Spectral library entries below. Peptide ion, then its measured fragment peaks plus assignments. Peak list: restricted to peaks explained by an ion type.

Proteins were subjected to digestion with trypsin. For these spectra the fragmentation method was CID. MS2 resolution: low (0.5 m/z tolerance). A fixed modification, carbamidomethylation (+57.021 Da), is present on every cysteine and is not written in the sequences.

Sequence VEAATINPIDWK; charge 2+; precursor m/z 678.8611
229.13=58 "b(2)"
333.01=100 "y(2)"
371.13=28 "b(4)"
448.15=32 "y(3)"
565.01=76 "y(10)(2+)"
658.20=40 "y(5)"
772.21=74 "y(6)"
885.46=57 "y(7)"
986.43=66 "y(8)"
1128.37=33 "y(10)"
Confidence: secure, 99%

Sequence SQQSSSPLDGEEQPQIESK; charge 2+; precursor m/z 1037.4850
701.26=100 "y(6)"
829.38=25 "y(7)"
958.38=34 "y(8)"
1028.44=19 "precursor-H2O(2+)"
1144.34=32 "y(10)"
1145.51=27 "y(10) M+1"
1373.42=21 "b(13)"
1469.58=50 "y(13)"
Confidence: secure, 99%

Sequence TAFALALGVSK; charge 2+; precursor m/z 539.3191
173.07=22 "b(2)"
234.09=31 "y(2)"
320.08=28 "b(3)"
333.20=29 "y(3)"
373.10=15 "b(4)-H2O or y(4)-NH3"
390.18=78 "y(4)"
453.45=100 "y(9)(2+)"
486.17=16 "b(5)-H2O or y(5)-NH3"
503.23=45 "y(5)"
504.21=70 "b(5)"
505.18=21 "b(5) M+1"
530.38=58 "precursor-H2O(2+)"
557.25=16 "b(6)-H2O or y(6)-NH3"
574.24=82 "y(6)"
670.27=12 "b(7)-H2O"
687.29=47 "y(7)"
688.35=76 "b(7)"
689.27=25 "b(7) M+1"
745.40=17 "b(8)"
746.35=9 "b(8) M+1"
758.34=44 "y(8)"
759.35=24 "y(8) M+1"
844.41=22 "b(9)"
905.46=87 "y(9)"
906.48=49 "y(9) M+1"
931.45=11 "b(10)"
Confidence: secure, 99%

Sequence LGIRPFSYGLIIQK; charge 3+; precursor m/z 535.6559
171.08=13 "b(2)"
336.24=17 "y(6)(2+)"
377.16=68 "b(7)-H2O(2+)"
386.18=12 "b(7)(2+)"
388.23=30 "y(3)"
417.92=67 "y(7)(2+)"
467.86=87 "b(8)(2+)"
496.41=20 "b(9)(2+)"
501.19=51 "y(4)"
502.15=14 "y(4) M+1"
529.91=16 "precursor-H2O(3+)"
552.75=50 "b(10)(2+)"
609.34=42 "b(11)(2+)"
671.35=100 "y(6)"
672.30=30 "y(6) M+1"
717.85=30 "y(12)(2+)"
730.20=40 "b(13)(2+)"
746.40=25 "y(13)(2+)"
771.36=26 "b(7)"
834.44=13 "y(7)"
934.30=12 "b(8)"
Confidence: secure, 99%

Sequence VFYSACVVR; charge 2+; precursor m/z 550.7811
219.16=25 "a(2)"
247.14=38 "b(2)"
274.12=10 "y(2)"
410.13=11 "b(3)"
427.74=32 "y(7)(2+)"
479.14=7 "b(4)-H2O"
497.31=29 "b(4)"
515.20=11 "y(4)-H2O"
533.21=74 "y(4)"
534.05=13 "y(4) M+1"
541.55=39 "precursor-H2O(2+)"
604.21=13 "y(5)"
605.13=6 "y(5) M+1"
691.26=29 "y(6)"
692.28=8 "y(6) M+1"
827.36=5 "b(7)"
854.30=100 "y(7)"
855.44=45 "y(7) M+1"
926.23=10 "b(8)"
Confidence: secure, 99%